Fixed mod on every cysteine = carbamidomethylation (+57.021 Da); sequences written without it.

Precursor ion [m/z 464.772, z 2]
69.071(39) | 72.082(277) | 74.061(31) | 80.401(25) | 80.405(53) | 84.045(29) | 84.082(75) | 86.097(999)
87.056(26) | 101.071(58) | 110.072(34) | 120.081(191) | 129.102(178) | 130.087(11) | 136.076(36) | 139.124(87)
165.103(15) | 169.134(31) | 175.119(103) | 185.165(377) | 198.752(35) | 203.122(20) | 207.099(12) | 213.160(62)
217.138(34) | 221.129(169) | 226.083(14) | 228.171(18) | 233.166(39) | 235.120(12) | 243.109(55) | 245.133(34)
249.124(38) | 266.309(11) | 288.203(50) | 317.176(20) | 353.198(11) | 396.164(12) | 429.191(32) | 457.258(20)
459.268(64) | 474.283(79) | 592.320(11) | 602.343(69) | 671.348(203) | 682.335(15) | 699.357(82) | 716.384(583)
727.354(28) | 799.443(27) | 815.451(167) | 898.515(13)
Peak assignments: 175.12 y1 +R | 288.20 y2 +I | 474.28 y3 +W | 602.34 y4 +Q | 716.38 y5 +N | 815.45 y6 +V | 213.16 b2 +IV | 457.26 y3-NH3 | 699.36 y5-NH3 | 185.17 a2 | 243.11 internal NQ | 429.19 internal NQW | 72.08 imm. V | 84.05 imm. Q-NH3 | 86.10 imm. L/I | 87.06 imm. N | 101.07 imm. Q
Likeliest peptide: IVNQWIR (prob. 0.99)
Modified residues: none | Explained intensity: 65% | Observed mass: 927.529 Da | Order not fixed by the main ion series: none

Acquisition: The sample was sourced from Schistosoma mansoni. Experimental condition: material: esophageal fragment; time: adult, 45 days after mouse infection. Protease: trypsin.